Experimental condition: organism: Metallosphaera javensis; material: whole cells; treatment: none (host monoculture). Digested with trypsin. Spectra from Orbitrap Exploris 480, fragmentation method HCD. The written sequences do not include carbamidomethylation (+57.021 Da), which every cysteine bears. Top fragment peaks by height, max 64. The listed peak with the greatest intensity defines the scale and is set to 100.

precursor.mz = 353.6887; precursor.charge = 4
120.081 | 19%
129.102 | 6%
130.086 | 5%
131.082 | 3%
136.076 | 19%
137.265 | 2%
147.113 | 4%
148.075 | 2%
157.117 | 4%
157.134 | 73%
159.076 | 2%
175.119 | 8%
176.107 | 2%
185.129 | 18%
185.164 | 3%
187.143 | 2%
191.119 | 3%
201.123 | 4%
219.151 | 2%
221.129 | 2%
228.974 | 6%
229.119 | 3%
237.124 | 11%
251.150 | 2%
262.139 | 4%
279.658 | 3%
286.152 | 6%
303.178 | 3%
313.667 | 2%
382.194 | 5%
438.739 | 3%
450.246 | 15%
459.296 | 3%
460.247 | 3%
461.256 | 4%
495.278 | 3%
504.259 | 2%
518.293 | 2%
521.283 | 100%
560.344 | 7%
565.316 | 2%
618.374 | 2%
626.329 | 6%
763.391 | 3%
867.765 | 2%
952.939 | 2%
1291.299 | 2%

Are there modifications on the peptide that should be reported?
No, there is none to report.

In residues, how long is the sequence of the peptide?
Number of residues: 12.

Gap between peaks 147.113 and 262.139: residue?
Gap of 115.026 observed, consistent with residue mass 115.027 for aspartate (D).

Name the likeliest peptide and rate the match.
{"TYGTILHHNLDK": 0.99}

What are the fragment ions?
y_1-H2O+ = 129.102 | y_1-NH3+ = 130.086 | imm Y = 136.076 | y_1+ = 147.113 | a_2+ = 237.124 | y_2+ = 262.139 | y_5++ = 313.667 | y_6++ = 382.194 | y_7++ = 438.739 | y_8++ = 495.278 | y_10-H2O++ = 565.316 | y_5+ = 626.329 | y_6+ = 763.391

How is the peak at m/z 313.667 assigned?
It is y_5++ at m/z 313.667: the last 5 residues (HNLDK), charge 2+.

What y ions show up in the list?
y1, y2, y5, y6, y7 and y8.

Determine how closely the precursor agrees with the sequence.
Calc. m/z 353.6887, error +0.1 ppm.